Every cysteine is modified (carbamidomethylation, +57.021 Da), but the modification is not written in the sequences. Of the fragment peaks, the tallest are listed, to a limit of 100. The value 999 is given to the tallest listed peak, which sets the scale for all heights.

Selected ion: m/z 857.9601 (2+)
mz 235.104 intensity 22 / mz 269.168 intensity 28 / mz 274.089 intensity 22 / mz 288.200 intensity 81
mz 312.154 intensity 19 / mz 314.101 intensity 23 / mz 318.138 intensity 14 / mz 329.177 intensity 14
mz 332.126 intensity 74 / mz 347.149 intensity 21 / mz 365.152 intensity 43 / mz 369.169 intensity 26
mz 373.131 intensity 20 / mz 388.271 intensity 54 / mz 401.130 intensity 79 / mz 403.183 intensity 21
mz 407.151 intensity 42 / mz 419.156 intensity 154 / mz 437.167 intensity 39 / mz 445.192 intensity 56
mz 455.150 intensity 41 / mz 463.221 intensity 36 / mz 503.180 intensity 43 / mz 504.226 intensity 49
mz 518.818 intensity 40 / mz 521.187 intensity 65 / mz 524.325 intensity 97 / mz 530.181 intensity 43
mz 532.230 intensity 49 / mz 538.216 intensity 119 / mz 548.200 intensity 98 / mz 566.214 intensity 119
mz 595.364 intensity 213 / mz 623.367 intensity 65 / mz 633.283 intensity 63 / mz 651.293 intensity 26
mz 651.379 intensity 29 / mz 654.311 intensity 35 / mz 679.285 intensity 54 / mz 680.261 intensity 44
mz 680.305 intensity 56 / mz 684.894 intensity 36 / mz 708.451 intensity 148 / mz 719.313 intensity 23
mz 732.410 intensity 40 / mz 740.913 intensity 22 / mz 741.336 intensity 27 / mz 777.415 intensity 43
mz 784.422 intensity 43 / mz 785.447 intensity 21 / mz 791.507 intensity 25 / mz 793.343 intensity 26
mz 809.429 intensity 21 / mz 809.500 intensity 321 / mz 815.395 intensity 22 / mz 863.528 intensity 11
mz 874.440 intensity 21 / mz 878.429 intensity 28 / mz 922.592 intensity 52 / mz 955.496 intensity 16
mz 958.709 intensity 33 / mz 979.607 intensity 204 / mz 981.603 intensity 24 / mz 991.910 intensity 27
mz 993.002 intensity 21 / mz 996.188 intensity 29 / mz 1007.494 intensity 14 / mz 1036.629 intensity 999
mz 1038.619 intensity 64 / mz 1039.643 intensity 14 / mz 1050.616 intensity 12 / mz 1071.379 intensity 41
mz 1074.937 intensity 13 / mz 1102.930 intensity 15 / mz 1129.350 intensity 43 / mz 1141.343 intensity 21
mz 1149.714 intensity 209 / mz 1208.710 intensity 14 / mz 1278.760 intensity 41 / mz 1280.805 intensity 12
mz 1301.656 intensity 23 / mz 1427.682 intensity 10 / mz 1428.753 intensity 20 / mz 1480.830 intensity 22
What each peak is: [(288.200, "y2"), (524.325, "y4"), (595.364, "y5"), (708.451, "y6"), (809.500, "y7"), (922.592, "y8"), (979.607, "y9"), (1036.629, "y10"), (518.818, "y10^2"), (1149.714, "y11"), (1278.760, "y12"), (1480.830, "y14"), (740.913, "y14^2"), (784.422, "y15^2"), (235.104, "b2"), (437.167, "b4"), (566.214, "b5"), (679.285, "b6"), (793.343, "b8"), (732.410, "y14-17^2"), (332.126, "b3-18"), (419.156, "b4-18"), (548.200, "b5-18"), (538.216, "a5"), (445.192, "internal-DSEI")]
Best match: FSDSEIGGITIAHVIR [0.99]
PTMs: none
Monoisotopic mass: 1713.9050 Da
Share of listed intensity explained: 65%
Backbone bonds with an ion: 12 of 15
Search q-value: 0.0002
Protein: Signal transducer and activator of transcription 6 (STAT6, P42226)
Protein positions: 563-578
Measured neutral mass: 1713.906 Da
Residues the ladder does not order: D3-S4, H13-V14, I15-R16

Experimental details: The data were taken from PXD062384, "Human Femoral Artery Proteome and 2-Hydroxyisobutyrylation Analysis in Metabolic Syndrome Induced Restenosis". Organism of origin: Homo sapiens. Peptides were produced with trypsin as the protease. Instrument = timsTOF Pro. Note that fragments of known charge are reported as if singly charged.